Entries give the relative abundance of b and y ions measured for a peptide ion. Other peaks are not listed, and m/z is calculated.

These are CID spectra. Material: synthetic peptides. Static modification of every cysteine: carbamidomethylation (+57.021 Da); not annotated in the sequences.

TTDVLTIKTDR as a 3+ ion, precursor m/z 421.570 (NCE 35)
175.119 6 y1+
196.100 1 y3++
203.103 9 b2+
260.148 1 y4++
290.146 1 y2+
316.690 1 y5++
318.130 1 b3+
367.214 2 y6++
391.194 2 y3+
417.198 1 b4+
423.756 1 y7++
436.758 1 b8++
473.290 4 y8++
519.289 1 y4+
530.803 100 y9++
544.795 1 b10++
581.327 13 y10++
631.330 1 b6+
632.373 1 y5+
733.420 1 y6+
744.414 1 b7+
846.504 1 y7+
872.509 1 b8+
973.556 1 b9+

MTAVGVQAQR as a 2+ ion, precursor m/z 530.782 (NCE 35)
175.119 4 y1+
233.095 9 b2+
301.174 1 y5++
303.178 9 y2+
304.133 18 b3+
329.685 1 y6++
374.215 15 y3+
379.219 2 y7++
403.201 34 b4+
414.738 20 y8++
460.222 10 b5+
465.262 6 y9++
502.273 34 y4+
559.291 14 b6+
601.342 17 y5+
658.363 100 y6+
687.349 8 b7+
757.432 25 y7+
758.387 12 b8+
828.469 31 y8+
886.445 8 b9+
929.516 4 y9+

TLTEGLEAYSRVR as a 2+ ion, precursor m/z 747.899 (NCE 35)
215.139 2 b2+
274.187 3 y2+
316.187 2 b3+
376.214 8 y6++
430.288 2 y3+
445.229 2 b4+
497.277 4 y8++
502.251 3 b5+
517.320 7 y4+
525.788 100 y9++
590.309 8 y10++
615.335 3 b6+
640.833 25 y11++
680.384 8 y5+
697.375 6 y12++
751.421 4 y6+
815.415 2 b8+
880.464 8 y7+
978.478 1 b9+
993.548 2 y8+
1050.569 6 y9+
1065.510 1 b10+
1179.612 3 y10+
1221.611 12 b11+
1280.659 2 y11+
1320.679 22 b12+
1393.743 1 y12+

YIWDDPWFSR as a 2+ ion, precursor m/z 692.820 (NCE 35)
262.151 3 y2+
277.155 16 b2+
346.679 1 y5++
404.193 1 y6++
409.219 5 y3+
461.706 1 y7++
463.234 6 b3+
554.746 38 y8++
578.261 8 b4+
595.299 2 y4+
611.288 3 y9++
693.288 1 b5+
790.341 1 b6+
807.378 17 y6+
922.405 23 y7+
976.420 3 b7+
1108.485 100 y8+
1123.488 5 b8+
1210.520 2 b9+
1221.569 1 y9+

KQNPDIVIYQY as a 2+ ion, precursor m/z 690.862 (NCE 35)
257.161 1 b2+
292.145 46 b5++
310.140 17 y2+
348.687 1 b6++
371.204 5 b3+
398.222 2 b7++
454.764 9 b8++
468.257 1 b4+
473.203 35 y3+
536.295 19 b9++
583.283 7 b5+
586.287 28 y4+
600.325 56 b10++
696.367 7 b6+
795.436 59 b7+
798.440 2 y6+
908.520 100 b8+
913.467 1 y7+
1010.519 7 y8+
1071.583 34 b9+
1124.562 2 y9+
1199.642 4 b10+
1252.621 1 y10+